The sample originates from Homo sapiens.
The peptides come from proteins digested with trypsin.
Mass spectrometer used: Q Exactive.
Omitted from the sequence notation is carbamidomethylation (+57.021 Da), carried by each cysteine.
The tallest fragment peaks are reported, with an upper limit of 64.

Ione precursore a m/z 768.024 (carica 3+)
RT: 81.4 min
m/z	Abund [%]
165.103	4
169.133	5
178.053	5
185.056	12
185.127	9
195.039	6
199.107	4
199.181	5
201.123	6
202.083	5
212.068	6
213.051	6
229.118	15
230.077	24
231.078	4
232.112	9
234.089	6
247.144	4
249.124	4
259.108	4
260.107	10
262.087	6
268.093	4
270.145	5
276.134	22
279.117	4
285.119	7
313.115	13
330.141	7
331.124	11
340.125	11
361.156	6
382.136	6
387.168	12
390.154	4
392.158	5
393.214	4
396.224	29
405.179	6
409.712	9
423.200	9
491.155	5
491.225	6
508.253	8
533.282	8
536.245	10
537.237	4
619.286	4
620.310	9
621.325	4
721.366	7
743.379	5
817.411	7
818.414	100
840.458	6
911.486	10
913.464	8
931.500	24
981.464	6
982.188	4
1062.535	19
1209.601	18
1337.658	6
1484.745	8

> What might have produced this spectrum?
1. DNTCVVEFQFMLPTSHPNR[+10.0083] | 99%

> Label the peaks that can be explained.
185.127	y(1)
396.224	y(3)
533.282	y(4)
620.310	y(5)
721.366	y(6)
818.414	y(7)
409.712	y(7)^2
931.500	y(8)
1062.535	y(9)
1209.601	y(10)
1337.658	y(11)
1484.745	y(12)
230.077	b(2)
331.124	b(3)
491.155	b(4)
212.068	b(2)-H2O
213.051	b(2)-NH3
313.115	b(3)-H2O
202.083	a(2)
199.107	PT internal
201.123	VE-CO internal
229.118	VE internal
232.112	CV-CO internal
234.089	TC-CO internal
260.107	CV internal
262.087	TC internal
276.134	FQ internal
279.117	FM internal
361.156	TCV internal
387.168	EFQ-H2O internal
405.179	EFQ internal
423.200	FQF internal
231.078	b(2) iso1

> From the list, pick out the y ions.
y1, y3, y4, y5, y6, y7, y8, y9, y10, y11 and y12.